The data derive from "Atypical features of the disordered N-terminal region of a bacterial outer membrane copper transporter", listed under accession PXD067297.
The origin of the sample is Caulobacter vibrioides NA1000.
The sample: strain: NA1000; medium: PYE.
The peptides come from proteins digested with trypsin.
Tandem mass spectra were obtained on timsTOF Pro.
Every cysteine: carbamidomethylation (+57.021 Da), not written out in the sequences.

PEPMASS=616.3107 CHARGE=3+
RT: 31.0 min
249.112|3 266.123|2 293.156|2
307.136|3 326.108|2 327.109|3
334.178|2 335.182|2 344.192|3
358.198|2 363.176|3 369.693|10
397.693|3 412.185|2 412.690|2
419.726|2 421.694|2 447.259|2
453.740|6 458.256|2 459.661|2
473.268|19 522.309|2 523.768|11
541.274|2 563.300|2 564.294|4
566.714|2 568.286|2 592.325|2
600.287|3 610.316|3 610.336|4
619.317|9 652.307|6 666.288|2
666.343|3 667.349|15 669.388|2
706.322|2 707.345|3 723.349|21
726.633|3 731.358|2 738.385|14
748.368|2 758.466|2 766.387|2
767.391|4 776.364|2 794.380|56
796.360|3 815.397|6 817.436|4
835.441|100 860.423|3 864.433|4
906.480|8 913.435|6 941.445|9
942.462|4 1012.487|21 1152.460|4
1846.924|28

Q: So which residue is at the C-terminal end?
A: Lysine (K).

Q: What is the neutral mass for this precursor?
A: 1845.910 Da, the result of (m/z minus 1.00728) times 3.

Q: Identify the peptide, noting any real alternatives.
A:
* KGDFFGAAFAPAGHPSAAK (prob. 99%)

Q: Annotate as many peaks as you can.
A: 473.27 [y5], 610.34 [y6], 667.35 [y7], 334.18 [y7 2+], 738.39 [y8], 369.69 [y8 2+], 835.44 [y9], 906.48 [y10], 453.74 [y10 2+], 652.31 [b6], 723.35 [b7], 794.38 [b8], 397.69 [b8 2+], 941.45 [b9], 1012.49 [b10], 815.40 [b17 2+], 592.33 [y6-H2O], 817.44 [y9-H2O], 706.32 [b7-NH3], 776.36 [b8-H2O], 766.39 [a8], 610.32 [precursor-H2O 3+], 1846.92 [precursor], 266.12 [int AGH], 363.18 [int PAGH]

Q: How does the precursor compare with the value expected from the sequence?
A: theoretical_mz=616.3127; error=-3.2 ppm.

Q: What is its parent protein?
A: Aminopeptidase (CCNA_02933, A0A0H3CBT6), residues 553 to 571.

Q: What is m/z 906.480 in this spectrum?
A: It is y10 at m/z 906.480: the last 10 residues (APAGHPSAAK), charge 1+.

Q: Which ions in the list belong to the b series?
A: b6, b7, b8, b9, b10 and b17.